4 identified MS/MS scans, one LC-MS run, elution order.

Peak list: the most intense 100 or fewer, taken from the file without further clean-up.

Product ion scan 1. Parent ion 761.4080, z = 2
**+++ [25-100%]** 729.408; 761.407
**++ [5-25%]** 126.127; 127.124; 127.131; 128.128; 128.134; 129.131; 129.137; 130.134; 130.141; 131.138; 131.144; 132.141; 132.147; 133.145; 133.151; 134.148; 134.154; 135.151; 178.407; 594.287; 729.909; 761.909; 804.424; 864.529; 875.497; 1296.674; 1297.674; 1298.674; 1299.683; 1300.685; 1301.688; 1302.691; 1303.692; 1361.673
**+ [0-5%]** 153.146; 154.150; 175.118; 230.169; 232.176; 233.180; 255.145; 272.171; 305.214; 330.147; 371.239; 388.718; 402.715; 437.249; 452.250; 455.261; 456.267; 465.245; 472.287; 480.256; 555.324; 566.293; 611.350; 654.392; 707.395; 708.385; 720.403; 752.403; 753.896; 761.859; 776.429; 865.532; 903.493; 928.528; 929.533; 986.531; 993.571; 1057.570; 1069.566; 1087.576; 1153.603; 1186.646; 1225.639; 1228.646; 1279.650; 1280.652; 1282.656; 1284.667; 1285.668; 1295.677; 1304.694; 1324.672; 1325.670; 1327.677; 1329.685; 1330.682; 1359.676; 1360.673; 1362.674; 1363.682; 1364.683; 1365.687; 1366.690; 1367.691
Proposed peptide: (tmtpro)-C(cam)EPIVM(ox)TVPR
Est. probability: 90%
Mods: a TMTpro tag on the N-terminus, carbamidomethylation on C1 and oxidation on M6
Calculated mass: 1520.8016 Da
Backbone bonds with an ion: 8 of 9
Protein match: Coronin-1B (CORO1B, Q9BR76)
Protein positions: 345-354
Neutral mass: 1520.801 Da
Marked peaks:
mz,ion
126.127,tag reporter
127.124,tag reporter
127.131,tag reporter
128.128,tag reporter
128.134,tag reporter
129.131,tag reporter
129.137,tag reporter
130.134,tag reporter
130.141,tag reporter
131.138,tag reporter
131.144,tag reporter
132.141,tag reporter
132.147,tag reporter
133.145,tag reporter
133.151,tag reporter
134.148,tag reporter
134.154,tag reporter
135.151,tag reporter
175.118,y1
255.145,y2-NH3
272.171,y2
305.214,cleaved tag
371.239,y3
437.249,a1
455.261,y4-NH3
465.245,b1
472.287,y4
555.324,y5-CH4SO
566.293,a2
594.287,b2
654.392,y6-CH4SO
729.408,precursor-CH4SO 2+
729.909,precursor-CH4SO 2+ M+1
752.403,precursor-H2O 2+
761.407,precursor 2+
761.909,precursor 2+ M+1
776.429,a4
804.424,b4
864.529,y8-CH4SO
865.532,y8-CH4SO M+1
875.497,a5
903.493,b5
928.528,y8
929.533,y8 M+1
986.531,b6-CH4SO
993.571,y9-CH4SO
1057.570,y9
1087.576,b7-CH4SO
1186.646,b8-CH4SO
1329.685,b9-H2O
1330.682,b9-H2O M+1

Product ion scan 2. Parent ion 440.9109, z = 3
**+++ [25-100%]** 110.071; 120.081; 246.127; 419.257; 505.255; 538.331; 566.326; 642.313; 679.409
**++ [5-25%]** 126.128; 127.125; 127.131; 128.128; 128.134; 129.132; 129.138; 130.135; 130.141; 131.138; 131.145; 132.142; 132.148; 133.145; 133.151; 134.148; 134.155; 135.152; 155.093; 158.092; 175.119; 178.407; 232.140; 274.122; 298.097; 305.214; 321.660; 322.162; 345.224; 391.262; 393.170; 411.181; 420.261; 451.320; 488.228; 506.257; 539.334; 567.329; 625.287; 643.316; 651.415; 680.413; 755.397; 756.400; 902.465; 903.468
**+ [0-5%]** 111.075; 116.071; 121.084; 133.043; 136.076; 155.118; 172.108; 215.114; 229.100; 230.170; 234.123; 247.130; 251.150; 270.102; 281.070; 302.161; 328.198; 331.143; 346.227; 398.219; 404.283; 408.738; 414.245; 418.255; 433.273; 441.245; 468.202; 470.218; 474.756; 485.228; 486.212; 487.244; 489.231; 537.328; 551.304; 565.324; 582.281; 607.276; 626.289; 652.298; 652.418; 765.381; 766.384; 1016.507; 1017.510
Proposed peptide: (tmtpro)-NFLHC(cam)LGR
Est. probability: 99%
Mods: a TMTpro tag on the N-terminus and carbamidomethylation on C5
Calculated mass: 1319.7093 Da
Backbone bonds with an ion: 7 of 7
Protein match: Rab proteins geranylgeranyltransferase component A 1 (CHM, P24386)
Protein positions: 360-367
Neutral mass: 1319.711 Da
Marked peaks:
mz,ion
110.071,imm(H)
111.075,imm(H) M+1
120.081,imm(F)
121.084,imm(F) M+1
126.128,tag reporter
127.125,tag reporter
127.131,tag reporter
128.128,tag reporter
128.134,tag reporter
129.132,tag reporter
129.138,tag reporter
130.135,tag reporter
130.141,tag reporter
131.138,tag reporter
131.145,tag reporter
132.142,tag reporter
132.148,tag reporter
133.043,imm(C(cam))
133.145,tag reporter
133.151,tag reporter
134.148,tag reporter
134.155,tag reporter
135.152,tag reporter
158.092,y1-NH3
175.119,y1
215.114,y2-NH3
232.140,y2
246.127,C(cam)L-CO internal
247.130,C(cam)L-CO internal M+1
251.150,LH internal
270.102,HC(cam)-CO internal
274.122,C(cam)L internal
298.097,HC(cam) internal
305.214,cleaved tag
321.660,y5 2+
322.162,y5 2+ M+1
328.198,y3-NH3
331.143,C(cam)LG internal
345.224,y3
346.227,y3 M+1
391.262,a1
398.219,FLH internal
408.738,b4 2+
411.181,LHC(cam) internal
419.257,b1
420.261,b1 M+1
468.202,HC(cam)LG internal
487.244,y4-H2O
488.228,y4-NH3
489.231,y4-NH3 M+1
505.255,y4
506.257,y4 M+1
538.331,a2
539.334,a2 M+1
566.326,b2
567.329,b2 M+1
625.287,y5-NH3
626.289,y5-NH3 M+1
642.313,y5
643.316,y5 M+1
651.415,a3
652.418,a3 M+1
679.409,b3
680.413,b3 M+1
755.397,y6
756.400,y6 M+1
902.465,y7
903.468,y7 M+1

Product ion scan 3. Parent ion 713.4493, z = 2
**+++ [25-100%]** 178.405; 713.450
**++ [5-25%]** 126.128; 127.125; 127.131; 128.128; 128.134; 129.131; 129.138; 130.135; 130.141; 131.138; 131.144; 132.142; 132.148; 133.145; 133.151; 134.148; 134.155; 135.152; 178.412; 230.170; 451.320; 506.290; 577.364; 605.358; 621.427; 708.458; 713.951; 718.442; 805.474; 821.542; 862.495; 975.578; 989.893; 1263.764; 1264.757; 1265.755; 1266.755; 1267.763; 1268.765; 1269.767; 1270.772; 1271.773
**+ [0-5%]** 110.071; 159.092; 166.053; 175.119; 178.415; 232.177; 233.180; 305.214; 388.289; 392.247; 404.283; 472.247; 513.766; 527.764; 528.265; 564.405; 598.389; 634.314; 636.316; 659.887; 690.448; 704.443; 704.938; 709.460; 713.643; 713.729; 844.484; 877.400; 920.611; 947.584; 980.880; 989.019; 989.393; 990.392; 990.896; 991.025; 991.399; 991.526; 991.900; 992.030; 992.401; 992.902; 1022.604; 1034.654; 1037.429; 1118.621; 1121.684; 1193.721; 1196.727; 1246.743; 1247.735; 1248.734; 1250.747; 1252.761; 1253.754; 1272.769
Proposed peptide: (tmtpro)-SNVLSGIK(tmtpro)
Est. probability: 99%
Mods: a TMTpro tag on the N-terminus and a TMTpro tag on K8
Calculated mass: 1424.8848 Da
Backbone bonds with an ion: 7 of 7
Protein match: Chromodomain-helicase-DNA-binding protein 1-like (CHD1L, Q86WJ1)
Protein positions: 809-816
Neutral mass: 1424.884 Da
Marked peaks:
mz,ion
126.128,tag reporter
127.125,tag reporter
127.131,tag reporter
128.128,tag reporter
128.134,tag reporter
129.131,tag reporter
129.138,tag reporter
130.135,tag reporter
130.141,tag reporter
131.138,tag reporter
131.144,tag reporter
132.142,tag reporter
132.148,tag reporter
133.145,tag reporter
133.151,tag reporter
134.148,tag reporter
134.155,tag reporter
135.152,tag reporter
305.214,cleaved tag
392.247,b1
451.320,y1
506.290,b2
564.405,y2
577.364,a3
605.358,b3
621.427,y3
690.448,y4-H2O
704.443,precursor-H2O 2+
708.458,y4
709.460,y4 M+1
713.450,precursor 2+
713.951,precursor 2+ M+1
718.442,b4
805.474,b5
821.542,y5
844.484,b6-H2O
862.495,b6
920.611,y6
947.584,a7
975.578,b7
1034.654,y7

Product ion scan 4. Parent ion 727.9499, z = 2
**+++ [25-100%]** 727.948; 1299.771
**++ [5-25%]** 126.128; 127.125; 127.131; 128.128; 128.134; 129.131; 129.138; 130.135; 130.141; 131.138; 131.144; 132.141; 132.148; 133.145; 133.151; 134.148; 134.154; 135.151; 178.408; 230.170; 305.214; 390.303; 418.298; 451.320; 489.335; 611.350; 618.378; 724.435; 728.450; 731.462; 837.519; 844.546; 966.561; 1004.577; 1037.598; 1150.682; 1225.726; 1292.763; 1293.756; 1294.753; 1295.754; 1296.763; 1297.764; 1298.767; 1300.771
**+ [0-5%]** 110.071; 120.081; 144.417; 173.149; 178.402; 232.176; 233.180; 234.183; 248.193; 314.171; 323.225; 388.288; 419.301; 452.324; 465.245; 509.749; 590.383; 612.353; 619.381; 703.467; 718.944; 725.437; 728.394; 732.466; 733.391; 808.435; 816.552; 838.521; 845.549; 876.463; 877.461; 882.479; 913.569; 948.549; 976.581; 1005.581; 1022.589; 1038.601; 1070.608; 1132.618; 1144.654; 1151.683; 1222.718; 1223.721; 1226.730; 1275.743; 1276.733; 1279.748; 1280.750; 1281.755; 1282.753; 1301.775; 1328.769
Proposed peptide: (tmtpro)-IAELLC(cam)K(tmtpro)
Est. probability: 95%
Also possible: (tmtpro)-IAEILC(cam)K(tmtpro) (prob. 5%)
The sequence fits with Ile and with Leu.
Mods: a TMTpro tag on the N-terminus, carbamidomethylation on C6 and a TMTpro tag on K7
Calculated mass: 1453.8824 Da
Backbone bonds with an ion: 6 of 6
Neutral mass: 1453.885 Da
Marked peaks for the leading candidate:
mz,ion
126.128,tag reporter
127.125,tag reporter
127.131,tag reporter
128.128,tag reporter
128.134,tag reporter
129.131,tag reporter
129.138,tag reporter
130.135,tag reporter
130.141,tag reporter
131.138,tag reporter
131.144,tag reporter
132.141,tag reporter
132.148,tag reporter
133.145,tag reporter
133.151,tag reporter
134.148,tag reporter
134.154,tag reporter
135.151,tag reporter
305.214,cleaved tag
314.171,AEL internal
390.303,a1
418.298,b1
419.301,b1 M+1
451.320,y1
452.324,y1 M+1
489.335,b2
590.383,a3
611.350,y2
612.353,y2 M+1
618.378,b3
619.381,b3 M+1
703.467,a4
718.944,precursor-H2O 2+
724.435,y3
725.437,y3 M+1
727.948,precursor 2+
728.450,precursor 2+ M+1
731.462,b4
732.466,b4 M+1
816.552,a5
837.519,y4
838.521,y4 M+1
844.546,b5
845.549,b5 M+1
948.549,y5-H2O
966.561,y5
976.581,a6
1004.577,b6
1005.581,b6 M+1
1037.598,y6
1038.601,y6 M+1

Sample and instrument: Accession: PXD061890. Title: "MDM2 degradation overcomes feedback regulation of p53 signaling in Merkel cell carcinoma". The sample is from Homo sapiens. Digestion of the proteins employed trypsin. Acquisition details: instrument Orbitrap Fusion Lumos, fragmentation HCD.